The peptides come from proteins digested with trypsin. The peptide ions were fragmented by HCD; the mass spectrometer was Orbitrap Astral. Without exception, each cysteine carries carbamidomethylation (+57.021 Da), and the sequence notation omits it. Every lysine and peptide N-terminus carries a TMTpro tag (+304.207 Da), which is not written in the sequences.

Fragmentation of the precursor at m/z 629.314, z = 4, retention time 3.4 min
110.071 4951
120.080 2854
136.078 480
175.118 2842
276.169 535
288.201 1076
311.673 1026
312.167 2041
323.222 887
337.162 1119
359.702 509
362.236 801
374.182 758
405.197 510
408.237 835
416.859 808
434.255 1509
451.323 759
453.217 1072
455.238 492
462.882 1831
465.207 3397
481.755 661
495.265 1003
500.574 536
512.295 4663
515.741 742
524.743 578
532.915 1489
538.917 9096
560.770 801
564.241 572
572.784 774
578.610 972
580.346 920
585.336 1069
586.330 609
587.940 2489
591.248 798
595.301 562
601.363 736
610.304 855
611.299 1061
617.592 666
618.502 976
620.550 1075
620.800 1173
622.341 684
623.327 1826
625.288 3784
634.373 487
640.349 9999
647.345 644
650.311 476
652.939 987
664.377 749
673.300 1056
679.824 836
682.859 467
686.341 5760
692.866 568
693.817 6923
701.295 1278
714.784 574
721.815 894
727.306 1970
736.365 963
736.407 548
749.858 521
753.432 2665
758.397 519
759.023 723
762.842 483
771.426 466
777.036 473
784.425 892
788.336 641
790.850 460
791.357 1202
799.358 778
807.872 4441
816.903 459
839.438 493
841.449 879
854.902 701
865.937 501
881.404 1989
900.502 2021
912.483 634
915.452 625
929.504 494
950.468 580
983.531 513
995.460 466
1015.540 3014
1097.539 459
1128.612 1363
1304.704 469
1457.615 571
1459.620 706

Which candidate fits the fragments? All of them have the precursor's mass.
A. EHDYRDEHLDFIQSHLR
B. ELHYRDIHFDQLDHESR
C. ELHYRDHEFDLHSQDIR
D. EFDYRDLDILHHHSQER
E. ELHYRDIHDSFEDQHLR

A = EHDYRDEHLDFIQSHLR.

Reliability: 0.99
Peaks accounted for: y5 at 640.349; b10^3 at 538.917; b8^2 at 693.817; b3 at 686.341; H immonium at 110.071; y4 at 512.295; b10^2 at 807.872; b7^2 at 625.288; F immonium at 120.080; y1 at 175.118; y6 at 753.432; b11^3 at 587.940; y5-NH3^2 at 312.167; y7 at 900.502; b11^2 at 881.404; b8^3 at 462.882; y5-NH3 at 623.327; b1 at 434.255; y9 at 1128.612; y2 at 288.201; y5-H2O^2 at 311.673; y4-NH3 at 495.265; y14^3 at 610.304; y3-NH3 at 408.237; b6^2 at 560.770; b10-NH3^2 at 799.358; b6^3 at 374.182; y5-H2O at 622.341; internal-YRDE at 564.241; y6-NH3 at 736.407; b9^3 at 500.574